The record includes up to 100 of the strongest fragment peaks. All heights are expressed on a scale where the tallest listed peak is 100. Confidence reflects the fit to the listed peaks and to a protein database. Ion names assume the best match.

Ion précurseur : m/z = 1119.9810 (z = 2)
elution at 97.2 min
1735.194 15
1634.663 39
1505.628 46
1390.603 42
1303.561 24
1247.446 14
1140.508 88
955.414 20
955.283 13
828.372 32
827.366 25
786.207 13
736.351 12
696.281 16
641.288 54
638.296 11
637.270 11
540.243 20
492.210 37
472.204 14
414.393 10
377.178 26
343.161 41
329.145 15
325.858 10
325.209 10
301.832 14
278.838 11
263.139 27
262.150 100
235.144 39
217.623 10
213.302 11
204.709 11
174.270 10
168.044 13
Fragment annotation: 235.144 = a2; 262.150 = y2; 263.139 = b2; 329.145 = VND internal; 343.161 = NDL internal; 377.178 = b3; 472.204 = NDLE internal; 492.210 = b4; 540.243 = y4; 641.288 = y5; 827.366 = y6; 955.414 = y7; 1140.508 = y9; 1303.561 = y10; 1390.603 = y11; 1505.628 = y12; 1634.663 = y13
Best hit: YVNDLEDSYGQQWTYDSR (confidence 99%)
Modifications: none
Elemental formula: C98H135N25O36
Monoisotopic mass: 2237.9502 Da
Share of listed intensity explained: 73%
Backbone bonds with an ion: 13 of 17
Residues whose order the peaks leave open: Y1-V2, G10-Q11, Y15-D16, S17-R18

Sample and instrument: Species sampled: Sparus aurata. Sample details: material: liver; trial: hypoxia; time: 48 h. The protease here was trypsin. Spectrometer: Q Exactive.